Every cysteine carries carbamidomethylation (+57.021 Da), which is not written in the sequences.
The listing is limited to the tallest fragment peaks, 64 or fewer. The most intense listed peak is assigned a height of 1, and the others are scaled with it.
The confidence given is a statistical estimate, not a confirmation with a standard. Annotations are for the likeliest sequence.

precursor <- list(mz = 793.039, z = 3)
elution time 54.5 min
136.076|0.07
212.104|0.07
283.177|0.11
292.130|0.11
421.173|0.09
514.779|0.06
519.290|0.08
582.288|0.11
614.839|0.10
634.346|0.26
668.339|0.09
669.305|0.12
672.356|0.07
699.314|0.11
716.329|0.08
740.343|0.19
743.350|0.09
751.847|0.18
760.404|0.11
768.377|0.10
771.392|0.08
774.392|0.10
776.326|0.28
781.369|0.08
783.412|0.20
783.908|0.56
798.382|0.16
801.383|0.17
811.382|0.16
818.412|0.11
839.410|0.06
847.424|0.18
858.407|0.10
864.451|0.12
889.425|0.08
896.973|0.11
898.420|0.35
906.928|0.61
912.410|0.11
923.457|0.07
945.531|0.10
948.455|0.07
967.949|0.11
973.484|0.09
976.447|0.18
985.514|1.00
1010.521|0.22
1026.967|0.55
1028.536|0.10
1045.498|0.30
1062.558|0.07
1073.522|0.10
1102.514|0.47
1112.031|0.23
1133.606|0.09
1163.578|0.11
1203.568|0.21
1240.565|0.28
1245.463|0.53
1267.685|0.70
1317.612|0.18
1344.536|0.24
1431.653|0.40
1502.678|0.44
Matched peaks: 668.34 y10++, 912.41 y14++, 976.45 y15++, 1026.97 y16++, 1112.03 y18++, 212.10 b3, 781.37 y12-H2O++
First choice: GPGLTQEDEDVEERDKEQFR
Reliability: 0.90
Modifications: none
Molecular formula: C98H153N29O40
Theoretical neutral mass: 2376.0830 Da
Explained intensity: 10%
Backbone bonds with an ion: 6 of 19
Protein: Sjogren's syndrome/scleroderma autoantigen 1 (Autoantigen p27) protein (BN1205_063570, B9Q6X5)

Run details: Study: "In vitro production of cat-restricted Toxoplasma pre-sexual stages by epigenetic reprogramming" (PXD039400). The study covers Homo sapiens and Toxoplasma gondii RH. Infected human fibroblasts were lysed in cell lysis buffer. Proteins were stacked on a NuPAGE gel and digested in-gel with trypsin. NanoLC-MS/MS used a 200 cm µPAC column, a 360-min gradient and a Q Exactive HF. Sample details: strain: RH AP2XII-1 mAID / AP2XI-2 mAID; material: infected human foreskin fibroblast cells; genotype: AP2XII-1 and AP2XI-2 conditional double knockdown (auxin-inducible degron); treatment: indole-3-acetic acid (AP2 depletion); time: 48 h; medium: DMEM with 10% fetal bovine serum. Cleaved with trypsin. Instrument used: Q Exactive HF.